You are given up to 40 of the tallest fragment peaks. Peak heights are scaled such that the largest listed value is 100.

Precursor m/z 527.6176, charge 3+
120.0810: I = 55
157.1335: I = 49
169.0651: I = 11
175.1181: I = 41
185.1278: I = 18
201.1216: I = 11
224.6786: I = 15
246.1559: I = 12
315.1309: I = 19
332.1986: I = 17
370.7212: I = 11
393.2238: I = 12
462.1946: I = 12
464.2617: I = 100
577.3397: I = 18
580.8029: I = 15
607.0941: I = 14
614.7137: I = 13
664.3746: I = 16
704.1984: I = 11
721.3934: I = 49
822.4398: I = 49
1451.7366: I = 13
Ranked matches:
  ALFAQDITGSIAFAR (prob. 0.99)
Elemental formula: C72H113N19O21
Monoisotopic mass: 1579.8358 Da
Error: -3.1 ppm
Intensity explained: 85%
Source protein: argininosuccinate lyase (SMACR_03590, A0A8S9A7M6)
Position in protein: 37-51
Precursor neutral mass: 1579.831 Da
Order not shown by the fragments: A1-L2, A4-I7
Explained peaks: 120.0810 is immonium F, 157.1335 is a2, 175.1181 is y1, 185.1278 is b2, 201.1216 is SI internal, 246.1559 is y2, 315.1309 is AQD internal, 332.1986 is b3, 393.2238 is y3, 462.1946 is FAQD internal, 464.2617 is y4, 577.3397 is y5, 580.8029 is y11-H2O 2+, 664.3746 is y6, 721.3934 is y7, 822.4398 is y8

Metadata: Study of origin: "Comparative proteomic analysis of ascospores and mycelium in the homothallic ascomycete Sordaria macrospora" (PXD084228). The sample under study is from Sordaria macrospora. Experimental condition: genotype: wild type; medium: SWG medium. The protein sample was treated with trypsin for digestion. The mass spectrometer used was Q Exactive HF, with HCD as the fragmentation method.